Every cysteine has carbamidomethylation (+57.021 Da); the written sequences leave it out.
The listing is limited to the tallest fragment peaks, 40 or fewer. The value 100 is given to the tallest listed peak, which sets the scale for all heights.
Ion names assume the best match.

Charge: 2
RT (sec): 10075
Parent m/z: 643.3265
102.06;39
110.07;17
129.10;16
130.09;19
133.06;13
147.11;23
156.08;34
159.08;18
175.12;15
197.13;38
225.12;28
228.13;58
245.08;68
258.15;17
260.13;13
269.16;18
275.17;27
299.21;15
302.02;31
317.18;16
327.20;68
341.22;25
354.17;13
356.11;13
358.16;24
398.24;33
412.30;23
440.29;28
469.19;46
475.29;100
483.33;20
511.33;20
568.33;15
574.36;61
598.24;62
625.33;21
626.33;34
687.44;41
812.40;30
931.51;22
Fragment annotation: 102.06 -> immonium E, 110.07 -> immonium H, 156.08 -> y1, 159.08 -> b2, 260.13 -> b3, 269.16 -> y2, 568.33 -> y4, 812.40 -> y6
Candidates, best first:
1) TGTTLDEIWLH	probable
PTMs: none | Formula: C58H88N14O19 | Error: +2.7 ppm | Intensity explained: 15% | Cleavages seen: 6 of 10 | Protein match: Myomesin-3 (MYOM3, Q5VTT5) | Residues: 1269-1279 | Observed mass: 1284.638 Da

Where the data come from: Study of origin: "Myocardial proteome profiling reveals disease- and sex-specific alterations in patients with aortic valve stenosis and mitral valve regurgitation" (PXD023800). In terms of species, the sample is from Homo sapiens. Sample details: run type: pooled QC; method: Q Exactive HF-X, label-free data-dependent acquisition, unfractionated. Enzymatic digestion was performed using trypsin. Fragmentation: HCD.